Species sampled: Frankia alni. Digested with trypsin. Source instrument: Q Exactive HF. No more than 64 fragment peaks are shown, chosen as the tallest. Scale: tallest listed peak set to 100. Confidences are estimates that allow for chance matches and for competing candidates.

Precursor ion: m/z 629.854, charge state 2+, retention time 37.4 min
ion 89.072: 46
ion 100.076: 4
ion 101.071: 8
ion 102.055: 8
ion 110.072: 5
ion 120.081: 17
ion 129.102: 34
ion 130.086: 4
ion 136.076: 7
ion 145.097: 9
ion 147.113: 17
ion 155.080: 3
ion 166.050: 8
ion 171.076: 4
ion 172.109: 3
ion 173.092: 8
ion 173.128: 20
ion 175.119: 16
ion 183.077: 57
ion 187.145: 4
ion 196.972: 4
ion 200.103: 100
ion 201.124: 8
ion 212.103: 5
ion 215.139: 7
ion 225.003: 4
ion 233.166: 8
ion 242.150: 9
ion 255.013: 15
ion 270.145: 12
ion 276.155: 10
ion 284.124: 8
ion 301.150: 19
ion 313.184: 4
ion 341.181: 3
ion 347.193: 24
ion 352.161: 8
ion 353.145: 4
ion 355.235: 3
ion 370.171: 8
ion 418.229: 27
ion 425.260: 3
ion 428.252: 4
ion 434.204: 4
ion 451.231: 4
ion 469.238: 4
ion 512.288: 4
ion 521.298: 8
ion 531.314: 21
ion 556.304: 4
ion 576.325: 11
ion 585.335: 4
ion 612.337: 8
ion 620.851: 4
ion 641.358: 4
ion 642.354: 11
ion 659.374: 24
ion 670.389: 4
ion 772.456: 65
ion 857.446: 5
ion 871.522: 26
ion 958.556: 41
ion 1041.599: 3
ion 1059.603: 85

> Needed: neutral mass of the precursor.
Neutral mass: 1257.693 Da; formula: (m/z − 1.00728) × 2.

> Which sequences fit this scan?
AQTSVIQLAAEK [0.99]

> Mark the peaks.
b2: 200.103
y10: 1059.603
y7: 772.456
b2-NH3: 183.077
y9: 958.556
y1-H2O: 129.102
y4: 418.229
y8: 871.522
y6: 659.374
y3: 347.193
y5: 531.314
b3: 301.150
y1: 147.113
y2: 276.155
int IQ: 242.150
y10-H2O++: 521.298
b3-NH3: 284.124
imm(Q): 101.071
imm(E): 102.055
b4-H2O: 370.171
y11-H2O++: 585.335
b5-H2O: 469.238
parent-H2O++: 620.851
y1-NH3: 130.086
int SVIQ: 428.252
y6-H2O: 641.358
int IQL: 355.235
a2: 172.109
y10-H2O: 1041.599

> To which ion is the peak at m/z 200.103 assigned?
m/z: 200.103 | Ion: b2 | Description: the first 2 residues (AQ), charge 1+